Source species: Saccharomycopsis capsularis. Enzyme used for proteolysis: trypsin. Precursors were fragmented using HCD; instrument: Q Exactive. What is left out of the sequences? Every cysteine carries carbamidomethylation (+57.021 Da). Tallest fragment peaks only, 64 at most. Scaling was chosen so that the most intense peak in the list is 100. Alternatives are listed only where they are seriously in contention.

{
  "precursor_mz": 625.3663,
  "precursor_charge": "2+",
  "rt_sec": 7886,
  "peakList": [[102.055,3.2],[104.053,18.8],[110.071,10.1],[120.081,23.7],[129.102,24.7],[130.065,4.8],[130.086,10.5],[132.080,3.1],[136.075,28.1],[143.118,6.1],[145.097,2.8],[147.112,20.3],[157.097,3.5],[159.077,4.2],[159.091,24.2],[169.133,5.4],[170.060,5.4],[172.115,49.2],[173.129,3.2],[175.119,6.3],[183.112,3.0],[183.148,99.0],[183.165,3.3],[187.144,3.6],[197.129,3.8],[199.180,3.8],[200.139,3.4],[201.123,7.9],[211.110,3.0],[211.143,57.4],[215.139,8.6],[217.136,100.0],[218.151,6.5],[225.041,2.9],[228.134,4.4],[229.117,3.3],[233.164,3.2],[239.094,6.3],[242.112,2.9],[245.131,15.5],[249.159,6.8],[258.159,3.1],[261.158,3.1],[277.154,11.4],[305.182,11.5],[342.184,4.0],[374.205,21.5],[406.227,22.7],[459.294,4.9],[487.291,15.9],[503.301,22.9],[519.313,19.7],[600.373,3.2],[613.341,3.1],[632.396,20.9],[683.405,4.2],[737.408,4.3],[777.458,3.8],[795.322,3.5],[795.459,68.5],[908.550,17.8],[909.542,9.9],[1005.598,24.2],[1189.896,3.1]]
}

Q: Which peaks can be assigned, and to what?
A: 147.11 (y1); 218.15 (y2); 305.18 (y3); 406.23 (y4); 519.31 (y5); 632.40 (y6); 795.46 (y7); 908.55 (y8); 1005.60 (y9); 503.30 (y9^2+); 245.13 (b2); 342.18 (b3); 129.10 (y1-H2O); 130.09 (y1-NH3); 200.14 (y2-H2O); 201.12 (y2-NH3); 217.14 (a2); 159.08 (SA internal); 183.15 (LP-CO internal); 187.14 (LT-CO internal); 197.13 (LT-H2O internal); 211.14 (LP internal); 215.14 (LT internal); 249.16 (LY-CO internal); 277.15 (LY internal); 374.21 (PLY internal); 487.29 (LPLY internal); 600.37 (PLYLL internal); 104.05 (immonium M); 136.08 (immonium Y)

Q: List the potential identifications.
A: MLPLYLLTSAK - 99%

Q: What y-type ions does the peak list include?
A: y1, y2, y3, y4, y5, y6, y7, y8 and y9.

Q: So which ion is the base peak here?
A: The ion a2 accounts for m/z 217.136: the first 2 residues (ML), charge 1+, minus CO.

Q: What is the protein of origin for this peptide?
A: LSM complex subunit LSM4 (LSM4, A0AAV5QVK3, Saccharomycopsis crataegensis), residues 1 to 11.